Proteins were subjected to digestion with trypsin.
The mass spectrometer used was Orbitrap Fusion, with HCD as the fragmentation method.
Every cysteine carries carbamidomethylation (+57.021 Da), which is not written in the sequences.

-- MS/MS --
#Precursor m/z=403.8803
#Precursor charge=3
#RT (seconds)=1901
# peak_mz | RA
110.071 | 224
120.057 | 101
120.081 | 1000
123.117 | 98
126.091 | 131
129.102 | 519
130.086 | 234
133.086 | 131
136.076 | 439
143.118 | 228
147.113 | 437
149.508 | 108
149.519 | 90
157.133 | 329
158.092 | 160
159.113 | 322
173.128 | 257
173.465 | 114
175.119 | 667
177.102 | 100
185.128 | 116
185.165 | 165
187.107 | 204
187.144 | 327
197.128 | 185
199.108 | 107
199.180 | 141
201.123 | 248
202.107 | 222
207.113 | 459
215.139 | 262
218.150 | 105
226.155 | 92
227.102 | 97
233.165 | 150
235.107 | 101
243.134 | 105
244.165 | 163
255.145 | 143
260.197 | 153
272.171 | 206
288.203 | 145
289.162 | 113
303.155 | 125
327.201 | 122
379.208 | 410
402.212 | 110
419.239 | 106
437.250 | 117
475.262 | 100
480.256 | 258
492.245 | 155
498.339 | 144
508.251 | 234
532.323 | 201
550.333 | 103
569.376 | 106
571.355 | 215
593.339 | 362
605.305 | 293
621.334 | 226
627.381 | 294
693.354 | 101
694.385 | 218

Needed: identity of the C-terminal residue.
Arginine, R.

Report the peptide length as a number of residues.
Peptide length = 10 residues.

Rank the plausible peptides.
1) KAYEIPEFGR, 99%

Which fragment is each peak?
| m/z | ion |
|---|---|
| 120.081 | imm(F) |
| 175.119 | y1 |
| 136.076 | imm(Y) |
| 379.208 | y3 |
| 605.305 | y5 |
| 508.251 | y4 |
| 158.092 | y1-NH3 |
| 492.245 | b4 |
| 303.155 | y5++ |